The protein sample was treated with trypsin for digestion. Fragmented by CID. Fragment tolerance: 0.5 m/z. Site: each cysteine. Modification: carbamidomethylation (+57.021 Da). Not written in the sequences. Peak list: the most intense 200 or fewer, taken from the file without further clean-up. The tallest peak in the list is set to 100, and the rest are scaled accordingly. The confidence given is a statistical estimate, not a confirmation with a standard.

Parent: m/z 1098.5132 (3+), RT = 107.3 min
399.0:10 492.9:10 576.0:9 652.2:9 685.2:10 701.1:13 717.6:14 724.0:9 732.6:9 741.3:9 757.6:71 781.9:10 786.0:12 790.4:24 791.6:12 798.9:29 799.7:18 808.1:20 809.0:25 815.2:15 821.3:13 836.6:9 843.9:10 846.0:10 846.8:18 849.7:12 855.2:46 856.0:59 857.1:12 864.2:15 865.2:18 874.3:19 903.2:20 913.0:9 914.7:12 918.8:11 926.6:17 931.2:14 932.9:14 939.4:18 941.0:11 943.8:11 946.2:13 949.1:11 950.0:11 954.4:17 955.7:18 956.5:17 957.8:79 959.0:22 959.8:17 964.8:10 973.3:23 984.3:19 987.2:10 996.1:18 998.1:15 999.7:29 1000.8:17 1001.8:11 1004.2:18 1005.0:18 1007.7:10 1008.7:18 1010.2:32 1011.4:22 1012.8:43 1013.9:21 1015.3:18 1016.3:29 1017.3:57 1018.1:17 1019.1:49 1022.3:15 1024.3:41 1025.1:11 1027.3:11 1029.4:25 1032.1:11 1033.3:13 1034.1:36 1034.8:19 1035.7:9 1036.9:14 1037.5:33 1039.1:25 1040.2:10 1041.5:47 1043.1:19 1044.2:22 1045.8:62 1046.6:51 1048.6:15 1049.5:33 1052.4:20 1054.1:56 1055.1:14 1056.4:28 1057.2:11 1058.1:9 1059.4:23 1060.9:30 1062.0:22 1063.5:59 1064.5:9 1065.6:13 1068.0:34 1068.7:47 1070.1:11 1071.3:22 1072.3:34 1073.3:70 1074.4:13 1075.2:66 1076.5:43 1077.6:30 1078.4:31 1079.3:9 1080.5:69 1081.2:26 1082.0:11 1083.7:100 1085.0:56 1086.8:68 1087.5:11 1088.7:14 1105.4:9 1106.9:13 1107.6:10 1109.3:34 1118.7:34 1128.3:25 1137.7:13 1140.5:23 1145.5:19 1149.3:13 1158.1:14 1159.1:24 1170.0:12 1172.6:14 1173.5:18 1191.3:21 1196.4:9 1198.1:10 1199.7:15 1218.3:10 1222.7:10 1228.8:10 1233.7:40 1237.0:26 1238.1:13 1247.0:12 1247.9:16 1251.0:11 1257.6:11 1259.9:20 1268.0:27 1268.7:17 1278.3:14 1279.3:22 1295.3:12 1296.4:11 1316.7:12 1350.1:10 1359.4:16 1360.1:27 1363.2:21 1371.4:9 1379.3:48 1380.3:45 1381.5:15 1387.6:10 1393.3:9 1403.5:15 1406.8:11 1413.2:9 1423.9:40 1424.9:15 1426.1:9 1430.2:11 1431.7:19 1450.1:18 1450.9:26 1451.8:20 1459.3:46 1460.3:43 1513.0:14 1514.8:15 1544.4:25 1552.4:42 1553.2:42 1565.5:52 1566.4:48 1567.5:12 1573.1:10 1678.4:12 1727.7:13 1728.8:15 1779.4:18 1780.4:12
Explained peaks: y6 = 576.0 | y11 = 1191.3 | y12 +S = 1278.3 | y13 +T = 1379.3 | y14 +W = 1565.5 | y23^2+ = 1316.7 | b13^2+ = 757.6 | b14^2+ +T = 808.1 | b15 +L = 1727.7 | b16^2+ +W = 957.8 | b19^2+ +TSD = 1109.3 | b21^2+ +QQ = 1237.0 | b24^2+ +DEE = 1423.9 | b25^2+ +A = 1459.3 | b27^2+ +GE = 1552.4 | y13 iso1 = 1380.3 | y14 iso1 = 1566.4 | b15 iso1 = 1728.8
Peptide call: DSTLIMQLLRDNLTLWTSDQQDEEAGEGN picked at isotope +1
Assignment confidence: likely
Competing matches: DSTLIMQ[Deamidated]LLRDNLTLWTSDQQDEEAGEGN (long shot)
Either deamidation, or the instrument picked a heavier isotope.
Neutral mass: 3292.518 Da (M+1 peak)